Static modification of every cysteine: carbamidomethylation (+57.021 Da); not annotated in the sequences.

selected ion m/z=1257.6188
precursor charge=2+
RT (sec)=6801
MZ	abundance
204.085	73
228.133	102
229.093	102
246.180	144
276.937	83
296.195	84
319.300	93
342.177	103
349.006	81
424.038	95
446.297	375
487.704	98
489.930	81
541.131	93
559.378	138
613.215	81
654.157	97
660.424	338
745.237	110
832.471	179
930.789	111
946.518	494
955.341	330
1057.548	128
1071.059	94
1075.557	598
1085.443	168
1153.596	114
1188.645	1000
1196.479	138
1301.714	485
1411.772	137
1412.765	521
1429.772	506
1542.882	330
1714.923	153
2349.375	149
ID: INNNDDDGNIQILENGDTLSIVK, 0.99
Modifications: none
Theoretical neutral mass: 2513.2245 Da
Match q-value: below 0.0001
Organism: Mytilus edulis
Measured neutral mass: 2513.223 Da
Order not fixed by the main ion series: I1-N2, N4-N9, G16-D17, S20-I21, V22-K23
Peak identities: b_2+ = 228.133, int. NN = 229.093, y_2+ = 246.180, b_3+ = 342.177, y_4+ = 446.297, y_5+ = 559.378, y_6+ = 660.424, y_8+ = 832.471, y_9+ = 946.518, b_9-NH3+ = 955.341, y_10-H2O+ = 1057.548, y_10+ = 1075.557, b_10+ = 1085.443, y_11+ = 1188.645, b_11-NH3+ = 1196.479, y_12+ = 1301.714, y_13-H2O+ = 1411.772, y_13-NH3+ = 1412.765, y_13+ = 1429.772, y_14+ = 1542.882

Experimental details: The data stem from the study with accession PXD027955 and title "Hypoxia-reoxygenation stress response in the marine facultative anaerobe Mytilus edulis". Taxon: Mytilus edulis. Recorded for this sample: material: digestive gland mitochondria; extract: phosphoprotein enrichment; treatment: hypoxia-reoxygenation (10 min anoxia, 15 min reoxygenation). Cleavage enzyme: trypsin. Acquisition was done on Q Exactive.